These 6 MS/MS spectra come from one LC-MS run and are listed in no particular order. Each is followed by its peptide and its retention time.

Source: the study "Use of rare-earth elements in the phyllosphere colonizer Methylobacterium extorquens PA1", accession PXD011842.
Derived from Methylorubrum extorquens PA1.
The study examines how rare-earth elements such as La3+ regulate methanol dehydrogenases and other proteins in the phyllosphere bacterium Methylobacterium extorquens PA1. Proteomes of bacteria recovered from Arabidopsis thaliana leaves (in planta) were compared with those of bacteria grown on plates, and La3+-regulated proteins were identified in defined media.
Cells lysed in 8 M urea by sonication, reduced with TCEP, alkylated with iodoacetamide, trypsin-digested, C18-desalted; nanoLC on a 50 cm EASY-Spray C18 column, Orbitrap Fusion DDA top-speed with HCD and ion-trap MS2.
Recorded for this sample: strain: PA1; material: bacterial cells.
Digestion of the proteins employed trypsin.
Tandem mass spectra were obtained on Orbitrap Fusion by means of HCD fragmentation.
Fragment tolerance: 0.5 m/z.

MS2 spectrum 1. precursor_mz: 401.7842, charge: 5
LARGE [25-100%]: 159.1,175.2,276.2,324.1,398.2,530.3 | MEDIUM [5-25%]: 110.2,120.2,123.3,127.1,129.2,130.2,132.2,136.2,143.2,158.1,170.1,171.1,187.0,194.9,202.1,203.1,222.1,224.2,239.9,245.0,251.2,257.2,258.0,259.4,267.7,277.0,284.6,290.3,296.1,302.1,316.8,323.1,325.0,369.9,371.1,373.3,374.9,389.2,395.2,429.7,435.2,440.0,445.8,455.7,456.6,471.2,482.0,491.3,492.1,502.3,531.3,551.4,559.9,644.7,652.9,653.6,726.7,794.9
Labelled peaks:
- 276.2: y4(2+)
- 175.2: y1
- 159.1: immonium W
- 559.9: y9(2+)
- 726.7: y11(2+)
- 652.9: y10(2+)
- 491.3: y8(2+)
- 110.2: immonium H
- 136.2: immonium Y
- 389.2: a3
- 455.7: y7(2+)
- 158.1: y1-17
- 551.4: y4
- 794.9: y12(2+)
- 120.2: immonium F
- 194.9: y3(2+)
Proposed peptide: MVWHFWHADEDYGRR
Chance of being right: 99%
Lower-ranked matches: none in contention
RT: 50.2 min

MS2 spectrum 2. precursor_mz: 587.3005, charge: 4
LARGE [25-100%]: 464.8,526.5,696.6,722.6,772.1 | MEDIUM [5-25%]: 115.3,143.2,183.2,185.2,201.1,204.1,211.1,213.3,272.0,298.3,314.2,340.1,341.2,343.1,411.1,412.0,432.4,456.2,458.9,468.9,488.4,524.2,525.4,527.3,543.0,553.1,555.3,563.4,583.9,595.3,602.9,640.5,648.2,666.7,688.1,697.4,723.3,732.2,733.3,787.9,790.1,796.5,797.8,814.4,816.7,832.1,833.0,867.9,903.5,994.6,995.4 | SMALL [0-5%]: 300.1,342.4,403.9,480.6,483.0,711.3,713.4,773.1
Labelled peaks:
- 696.6: y12(2+)
- 464.8: y12(3+)
- 526.5: y9(2+) or b11(2+)
- 468.9: y8(2+)
- 201.1: a2
- 832.1: y15(2+)
- 732.2: y13(2+)
- 796.5: y14(2+)
- 583.9: y10(2+)
- 411.1: b4-18 or y3-17
- 488.4: y13(3+)
- 272.0: y2
- 340.1: b3-18
- 648.2: b13(2+) or y11(2+)
- 555.3: y15(3+)
- 432.4: y11(3+)
- 524.2: b5-18
- 595.3: b6-18
- 211.1: b2-18
Proposed peptide: EVEALAAAEAPQDDTPRPGRPR
Chance of being right: 99%
Lower-ranked matches: none in contention
RT: 39.3 min

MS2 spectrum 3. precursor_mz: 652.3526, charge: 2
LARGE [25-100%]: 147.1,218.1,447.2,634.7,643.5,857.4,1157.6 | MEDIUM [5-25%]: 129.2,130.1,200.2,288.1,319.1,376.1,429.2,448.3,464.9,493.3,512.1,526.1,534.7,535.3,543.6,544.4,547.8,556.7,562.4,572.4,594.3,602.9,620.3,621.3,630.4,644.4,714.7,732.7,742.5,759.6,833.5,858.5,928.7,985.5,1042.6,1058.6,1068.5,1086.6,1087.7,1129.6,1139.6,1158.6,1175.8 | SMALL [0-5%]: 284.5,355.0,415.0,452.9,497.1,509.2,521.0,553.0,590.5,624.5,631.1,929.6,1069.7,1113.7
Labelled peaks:
- 643.5: prec-18(2+)
- 857.4: b8
- 447.2: y5
- 147.1: y1
- 218.1: y2
- 1157.6: b12
- 858.5: b8+i
- 129.2: y1-18
- 985.5: b10
- 1086.6: b11
- 319.1: y3
- 1158.6: b12+i
- 429.2: y5-18 or b8(2+)
- 833.5: y9
- 376.1: y4
- 602.9: y12(2+)
- 1087.7: b11+i
- 1068.5: b11-18
- 448.3: y5+i
- 464.9: b9(2+)
- 742.5: b7
- 562.4: y6
- 572.4: b5
- 1139.6: b12-18
- 1058.6: a11
Proposed peptide: VTNRTGLDAGTAK
Chance of being right: 99%
Lower-ranked matches: none in contention
RT: 11.7 min

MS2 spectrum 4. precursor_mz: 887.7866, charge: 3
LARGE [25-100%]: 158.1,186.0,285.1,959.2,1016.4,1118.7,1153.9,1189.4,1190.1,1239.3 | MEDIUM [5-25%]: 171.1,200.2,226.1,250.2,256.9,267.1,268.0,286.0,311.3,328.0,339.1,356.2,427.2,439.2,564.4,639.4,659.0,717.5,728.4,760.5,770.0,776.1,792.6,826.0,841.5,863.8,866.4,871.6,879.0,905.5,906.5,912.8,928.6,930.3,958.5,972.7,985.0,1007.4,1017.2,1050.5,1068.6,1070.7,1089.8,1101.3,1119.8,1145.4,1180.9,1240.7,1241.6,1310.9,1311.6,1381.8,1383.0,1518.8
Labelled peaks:
- 285.1: b3
- 1189.4: y22(2+)
- 186.0: b2
- 1153.9: y21(2+)
- 158.1: a2
- 1016.4: y18(2+)
- 356.2: b4
- 879.0: b18(2+)
- 1518.8: y13
- 564.4: y4
- 958.5: y17(2+)
- 1068.6: y8
- 905.5: y7
- 267.1: b3-18
- 1089.8: y19(2+)
- 1381.8: y12
- 1050.5: y8-18
- 639.4: y17(3+)
- 427.2: b5
- 871.6: y15-18(2+)
- 906.5: y7+i
- 930.3: y16(2+)
Proposed peptide: NAVAAGFDGVQIHAANGYLLDEFIR
Chance of being right: 99%
Lower-ranked matches: none in contention
RT: 90.2 min

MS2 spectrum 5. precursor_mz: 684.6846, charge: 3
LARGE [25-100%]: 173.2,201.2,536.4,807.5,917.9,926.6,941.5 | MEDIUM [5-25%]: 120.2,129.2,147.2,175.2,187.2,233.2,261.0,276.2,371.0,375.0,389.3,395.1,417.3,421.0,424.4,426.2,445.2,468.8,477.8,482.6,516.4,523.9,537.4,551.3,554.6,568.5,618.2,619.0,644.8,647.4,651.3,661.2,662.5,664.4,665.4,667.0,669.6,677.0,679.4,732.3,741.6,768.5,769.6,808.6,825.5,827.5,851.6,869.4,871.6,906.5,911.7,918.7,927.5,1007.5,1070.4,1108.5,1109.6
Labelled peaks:
- 173.2: a2
- 926.6: y16(2+)
- 941.5: y7
- 201.2: b2
- 536.4: y4
- 1070.4: y8
- 768.5: b8
- 869.4: b9
- 426.2: b9-18(2+)
- 276.2: y2
- 120.2: immonium F
- 664.4: y5
- 647.4: y5-17
- 147.2: y1
- 129.2: y1-18
- 618.2: y16(3+)
- 827.5: y6
- 389.3: y3
- 537.4: y4+i
- 769.6: b8+i
Proposed peptide: TVGERGPATLENYQFIEK
Chance of being right: 99%
Lower-ranked matches: none in contention
RT: 54.1 min

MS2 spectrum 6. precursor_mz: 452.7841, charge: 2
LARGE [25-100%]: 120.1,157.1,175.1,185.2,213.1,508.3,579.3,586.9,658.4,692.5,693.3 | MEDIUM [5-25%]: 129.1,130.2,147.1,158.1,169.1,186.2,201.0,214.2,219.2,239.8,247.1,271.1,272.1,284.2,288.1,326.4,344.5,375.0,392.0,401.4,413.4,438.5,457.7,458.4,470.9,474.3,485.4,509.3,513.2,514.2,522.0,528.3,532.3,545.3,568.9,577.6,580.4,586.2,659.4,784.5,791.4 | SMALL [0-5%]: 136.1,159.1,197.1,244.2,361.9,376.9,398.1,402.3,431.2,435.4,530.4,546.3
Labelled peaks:
- 185.2: a2
- 692.5: y6
- 579.3: y5
- 508.3: y4
- 175.1: y1
- 157.1: y1-18
- 213.1: b2
- 693.3: y6+i
- 509.3: y4+i
- 326.4: b3
- 580.4: y5+i
- 288.1: y2
- 136.1: immonium Y
Proposed peptide: LVIAGYLR
Chance of being right: 99%
Lower-ranked matches: none in contention
RT: 57.1 min